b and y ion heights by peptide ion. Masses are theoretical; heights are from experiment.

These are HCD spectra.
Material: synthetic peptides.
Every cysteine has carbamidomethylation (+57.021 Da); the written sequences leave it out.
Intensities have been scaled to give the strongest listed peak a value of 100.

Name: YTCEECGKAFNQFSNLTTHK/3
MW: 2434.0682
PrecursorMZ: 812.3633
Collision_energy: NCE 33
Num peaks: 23
147.113 21 y1
265.118 49 b2
284.172 75 y2
385.219 39 y3
425.149 11 b3
486.267 50 y4
554.192 11 b4
595.302 9 y10^2
599.351 26 y5
713.394 35 y6
796.913 18 y14^2
800.426 100 y7
876.928 27 y15^2
941.449 20 y16^2
947.495 86 y8
1005.971 28 y17^2
1075.553 19 y9
1085.986 50 y18^2
1099.418 13 b9
1136.510 16 y19^2
1189.596 29 y10
1336.664 29 y11
1407.702 27 y12

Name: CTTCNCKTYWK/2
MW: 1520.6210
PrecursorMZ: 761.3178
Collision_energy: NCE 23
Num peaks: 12
147.113 36 y1
262.086 15 b2
333.192 44 y2
363.133 19 b3
496.255 20 y3
597.303 21 y4
630.779 100 y9^2
681.302 31 y10^2
688.265 15 b10^2
885.429 20 y6
1159.502 24 y8
1189.443 40 b9

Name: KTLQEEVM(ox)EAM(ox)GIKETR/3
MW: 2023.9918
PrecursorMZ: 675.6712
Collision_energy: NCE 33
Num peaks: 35
175.119 100 y1
230.150 18 b2
267.156 5 y4^2
276.167 87 y2
323.698 4 y5^2
343.234 11 b3
352.208 14 y6^2
365.193 3 b6^2
405.209 28 y3
414.727 5 b7^2
425.726 13 y7^2
461.245 21 y8^2
471.293 4 b4
488.244 13 b8^2
525.766 9 y9^2
533.304 61 y4
552.766 14 b9^2
588.284 4 b10^2
599.284 14 y10^2
600.335 12 b5
646.388 10 y5
648.818 5 y11^2
703.410 71 y6
713.339 5 y12^2
729.378 25 b6
746.855 6 b13^2
777.861 10 y13^2
828.446 32 b7
850.445 28 y7
898.432 8 y15^2
921.482 13 y8
948.956 10 y16^2
975.482 9 b8
1050.525 11 y9
1104.524 7 b9

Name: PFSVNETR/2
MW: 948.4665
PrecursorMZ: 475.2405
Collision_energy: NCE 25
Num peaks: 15
175.119 2 y1
245.128 26 b2
276.167 4 y2
332.160 8 b3
353.180 1 y6^2
405.209 2 y3
426.714 2 y7^2
431.229 2 b4
519.252 15 y4
545.272 1 b5
618.321 12 y5
674.314 1 b6
705.353 100 y6
775.362 1 b7
852.421 40 y7